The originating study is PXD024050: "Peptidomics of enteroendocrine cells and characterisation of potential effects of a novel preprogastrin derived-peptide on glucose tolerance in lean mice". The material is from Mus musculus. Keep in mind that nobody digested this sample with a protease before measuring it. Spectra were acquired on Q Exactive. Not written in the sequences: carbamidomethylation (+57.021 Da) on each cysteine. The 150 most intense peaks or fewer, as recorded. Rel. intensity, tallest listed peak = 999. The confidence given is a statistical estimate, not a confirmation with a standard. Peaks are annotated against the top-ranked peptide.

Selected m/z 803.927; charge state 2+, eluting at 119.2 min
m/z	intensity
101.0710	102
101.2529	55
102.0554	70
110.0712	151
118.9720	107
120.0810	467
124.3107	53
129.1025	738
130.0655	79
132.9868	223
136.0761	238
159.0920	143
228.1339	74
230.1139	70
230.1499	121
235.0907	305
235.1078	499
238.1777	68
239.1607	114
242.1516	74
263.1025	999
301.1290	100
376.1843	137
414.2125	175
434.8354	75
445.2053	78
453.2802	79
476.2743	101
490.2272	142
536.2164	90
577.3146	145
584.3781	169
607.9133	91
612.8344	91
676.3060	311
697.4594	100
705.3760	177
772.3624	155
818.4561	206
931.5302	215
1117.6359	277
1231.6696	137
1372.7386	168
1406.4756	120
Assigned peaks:
235.0907  y2 +TD
476.2743  y4 +KI
577.3146  y5 +T
705.3760  y6 +Q
818.4561  y7 +I
931.5302  y8 +L
1117.6359  y9 +W
1231.6696  y10 +N
263.1025  b2 +DF
376.1843  b3 +I
490.2272  b4 +N
676.3060  b5 +W
1372.7386  b11
772.3624  b6-NH3
235.1078  a2
228.1339  int. IN
230.1139  int. QT
230.1499  int. TK
301.1290  int. NW
414.2125  int. INW
101.0710  Imm-Q
120.0810  Imm-F
159.0920  Imm-W
Sequences that fit:
  DFINWLIQTKITD, confident
Calculated mass: 1605.8403 Da | Observed mass: 1605.839 Da